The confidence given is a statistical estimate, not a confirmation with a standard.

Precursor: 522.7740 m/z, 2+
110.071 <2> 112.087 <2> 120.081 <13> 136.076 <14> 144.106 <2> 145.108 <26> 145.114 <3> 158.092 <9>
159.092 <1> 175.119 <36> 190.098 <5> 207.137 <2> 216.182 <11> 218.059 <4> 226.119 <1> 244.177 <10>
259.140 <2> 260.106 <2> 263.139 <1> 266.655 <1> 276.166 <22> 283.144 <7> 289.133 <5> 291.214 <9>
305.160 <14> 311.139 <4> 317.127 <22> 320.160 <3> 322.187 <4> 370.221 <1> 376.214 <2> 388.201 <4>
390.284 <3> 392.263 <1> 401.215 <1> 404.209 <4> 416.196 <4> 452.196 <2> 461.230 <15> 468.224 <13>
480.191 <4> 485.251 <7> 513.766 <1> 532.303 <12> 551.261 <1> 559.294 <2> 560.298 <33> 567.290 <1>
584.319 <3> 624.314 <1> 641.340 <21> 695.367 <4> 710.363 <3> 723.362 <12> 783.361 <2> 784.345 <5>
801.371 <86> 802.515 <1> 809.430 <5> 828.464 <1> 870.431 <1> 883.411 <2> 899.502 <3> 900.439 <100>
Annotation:
| m/z | ion |
|---|---|
| 175.12 | y1 +R |
| 322.19 | y2 +F |
| 485.25 | y3 +Y |
| 584.32 | y4 +V |
| 641.34 | y5 +G |
| 801.37 | y6 +C(+57.02) |
| 244.18 | b1 +(+144.10)-V |
| 404.21 | b2 +C(+57.02) |
| 461.23 | b3 +G |
| 560.30 | b4 +V |
| 723.36 | b5 +Y |
| 870.43 | b6 +F |
| 158.09 | y1-NH3 |
| 305.16 | y2-NH3 |
| 468.22 | y3-NH3 |
| 567.29 | y4-NH3 |
| 624.31 | y5-NH3 |
| 784.35 | y6-NH3 |
| 216.18 | a1 |
| 376.21 | a2 |
| 532.30 | a4 |
| 695.37 | a5 |
| 513.77 | prec-H2O(2+) |
| 218.06 | int(C(+57.02)G) |
| 263.14 | int(VY) |
| 283.14 | int(YF-CO) |
| 311.14 | int(YF) |
| 317.13 | int(C(+57.02)GV) |
| 320.16 | int(GVY) |
| 480.19 | int(C(+57.02)GVY) |
| 112.09 | immonium R-NH3 |
| 120.08 | immonium F |
| 136.08 | immonium Y |
| 145.11 | tag ion |
Best candidate: (+144.10)-VC(+57.02)GVYFR (prob. 0.99)
Modified residues: an iTRAQ 4-plex tag on the N-terminus and carbamidomethylation on C2; Share of listed intensity explained: 68%; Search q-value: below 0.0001; Protein: Spermatogenesis associated 31 subfamily D, member 1D (Spata31d1d, E9Q5W2); Position in protein: 489-495; Species: Mus musculus; Neutral mass: 1043.533 Da; Order not shown by the fragments: none

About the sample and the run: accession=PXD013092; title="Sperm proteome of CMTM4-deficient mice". The analysed material came from Mus musculus. Recorded for this sample: material: sperm; itraq mix: Cmtm4 knockout and wild type. The digest was prepared with trypsin. Which instrument? Q Exactive.